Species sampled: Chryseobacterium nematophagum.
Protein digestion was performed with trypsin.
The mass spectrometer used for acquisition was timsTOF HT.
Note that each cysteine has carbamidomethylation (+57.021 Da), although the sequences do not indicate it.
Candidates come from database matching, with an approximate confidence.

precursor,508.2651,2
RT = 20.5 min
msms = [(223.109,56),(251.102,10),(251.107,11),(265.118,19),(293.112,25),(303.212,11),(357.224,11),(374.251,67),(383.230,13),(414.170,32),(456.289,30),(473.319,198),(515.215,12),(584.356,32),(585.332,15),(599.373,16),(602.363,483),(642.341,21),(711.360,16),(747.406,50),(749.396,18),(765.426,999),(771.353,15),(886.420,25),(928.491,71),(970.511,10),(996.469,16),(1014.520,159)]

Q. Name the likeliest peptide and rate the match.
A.
- SYYEVAKR (0.99)

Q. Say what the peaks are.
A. 223.109 is a2, 251.102 is b2, 265.118 is internal YE-CO, 293.112 is internal YE, 303.212 is y2, 357.224 is y3-NH3, 374.251 is y3, 414.170 is b3, 456.289 is y4-NH3, 473.319 is y4, 584.356 is y5-H2O, 585.332 is y5-NH3, 602.363 is y5, 765.426 is y6, 928.491 is y7

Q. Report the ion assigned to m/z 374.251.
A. You are looking at y3 at m/z 374.251, which corresponds to the last 3 residues (AKR), charge 1+.

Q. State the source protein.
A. Cysteine synthase family protein (D1632_11580, A0A3M7L8C9), residues 128 to 135 (not unique: other genes encoding it, 2).